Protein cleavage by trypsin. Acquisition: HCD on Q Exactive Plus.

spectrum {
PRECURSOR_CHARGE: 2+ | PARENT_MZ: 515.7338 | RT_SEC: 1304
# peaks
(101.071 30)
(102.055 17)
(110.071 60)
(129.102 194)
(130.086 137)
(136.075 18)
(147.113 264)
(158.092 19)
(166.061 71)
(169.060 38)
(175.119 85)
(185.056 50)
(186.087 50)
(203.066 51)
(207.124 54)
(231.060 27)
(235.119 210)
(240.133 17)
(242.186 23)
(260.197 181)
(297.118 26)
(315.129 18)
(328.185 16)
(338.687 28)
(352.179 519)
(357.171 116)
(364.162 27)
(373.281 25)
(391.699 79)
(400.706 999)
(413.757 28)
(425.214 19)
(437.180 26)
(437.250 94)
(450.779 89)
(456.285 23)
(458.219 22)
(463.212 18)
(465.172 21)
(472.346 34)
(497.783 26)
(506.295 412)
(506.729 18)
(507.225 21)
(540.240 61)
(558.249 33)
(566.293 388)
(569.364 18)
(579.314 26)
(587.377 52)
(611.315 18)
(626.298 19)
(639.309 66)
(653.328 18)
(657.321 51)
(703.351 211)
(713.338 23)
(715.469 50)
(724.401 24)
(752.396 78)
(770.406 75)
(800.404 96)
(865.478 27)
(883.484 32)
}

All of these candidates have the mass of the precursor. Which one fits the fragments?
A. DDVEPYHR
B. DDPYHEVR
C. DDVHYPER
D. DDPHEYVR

Best fit: D
Match counts for b and y ions: 5 for A, 7 for B, 6 for C and 10 for D.

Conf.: 0.99
Ions assigned: 102.055 immonium E; 110.071 immonium H; 136.075 immonium Y; 158.092 y1-NH3; 175.119 y1; 203.066 a2; 207.124 internal PH-CO; 231.060 b2; 235.119 internal PH; 352.179 y5²⁺; 364.162 internal PHE; 391.699 y6-H2O²⁺; 400.706 y6²⁺; 437.180 a4; 437.250 y3; 458.219 y7²⁺; 465.172 b4; 506.729 precursor-H2O²⁺; 507.225 precursor-NH3²⁺; 566.293 y4; 703.351 y5; 800.404 y6
Likely co-fragmented peptide: EGQKDVILK, charge 2, m/z 515.30; its peaks: 147.113 y1; 260.197 y2; 315.129 b3; 373.281 y3; 472.346 y4; 558.249 b5; 587.377 y5; 657.321 b6; 715.469 y6; 770.406 b7; 883.484 b8